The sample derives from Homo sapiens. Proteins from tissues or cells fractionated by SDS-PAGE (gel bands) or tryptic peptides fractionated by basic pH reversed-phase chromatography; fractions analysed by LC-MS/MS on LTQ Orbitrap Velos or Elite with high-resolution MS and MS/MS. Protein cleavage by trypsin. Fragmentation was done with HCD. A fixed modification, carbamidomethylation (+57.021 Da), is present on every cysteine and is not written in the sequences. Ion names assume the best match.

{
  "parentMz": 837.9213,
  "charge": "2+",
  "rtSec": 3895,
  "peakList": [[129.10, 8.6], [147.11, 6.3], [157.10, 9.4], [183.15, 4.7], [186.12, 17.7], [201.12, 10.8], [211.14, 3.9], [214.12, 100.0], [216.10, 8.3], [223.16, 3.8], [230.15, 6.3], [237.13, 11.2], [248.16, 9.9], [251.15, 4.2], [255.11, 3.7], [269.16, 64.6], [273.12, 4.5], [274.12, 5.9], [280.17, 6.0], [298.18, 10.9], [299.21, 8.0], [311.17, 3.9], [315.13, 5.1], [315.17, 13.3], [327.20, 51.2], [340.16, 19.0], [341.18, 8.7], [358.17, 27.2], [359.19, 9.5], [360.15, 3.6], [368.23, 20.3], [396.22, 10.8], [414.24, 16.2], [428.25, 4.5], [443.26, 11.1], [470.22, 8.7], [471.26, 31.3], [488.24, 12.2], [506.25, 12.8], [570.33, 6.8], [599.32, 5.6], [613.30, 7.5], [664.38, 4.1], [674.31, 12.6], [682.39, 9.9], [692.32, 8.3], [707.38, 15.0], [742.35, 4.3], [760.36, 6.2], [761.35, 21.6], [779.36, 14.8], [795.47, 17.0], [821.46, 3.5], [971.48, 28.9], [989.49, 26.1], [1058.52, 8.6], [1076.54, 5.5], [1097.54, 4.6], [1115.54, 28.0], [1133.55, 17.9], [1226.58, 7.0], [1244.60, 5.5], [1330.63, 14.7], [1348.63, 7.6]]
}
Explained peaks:
mz,ion
147.11,y1 +K
248.16,y2 +T
506.25,y4 +EE
692.32,y5 +W
779.36,y6 +S
989.49,y8 +PL
1076.54,y9 +S
1133.55,y10 +G
1348.63,y12 +SQ
214.12,b2 +[Carbamyl]-GL
327.20,b3 +L
414.24,b4 +S
599.32,b6 +QG
129.10,y1-H2O
230.15,y2-H2O
359.19,y3-H2O
488.24,y4-H2O
674.31,y5-H2O
761.35,y6-H2O
971.48,y8-H2O
1058.52,y9-H2O
1115.54,y10-H2O
1330.63,y12-H2O
396.22,b4-H2O
186.12,a2
299.21,a3
183.15,int(PL-CO)
201.12,int(LS)
211.14,int(PL)
216.10,int(SQ)
255.11,int(SQG-H2O)
273.12,int(SQG)
274.12,int(SW)
280.17,int(SPL-H2O)
298.18,int(SPL)
360.15,int(SQGS)
613.30,int(PLSWE)
742.35,int(PLSWEE)
Candidate: [Carbamyl]-GLLSQGSPLSWEETK
Posterior probability: 0.99
Modified residues: carbamylation on the N-terminus
Bond coverage: 11 of 14
Neutral mass: 1673.828 Da
Stretches of unproven order: G1-L2, P8-L9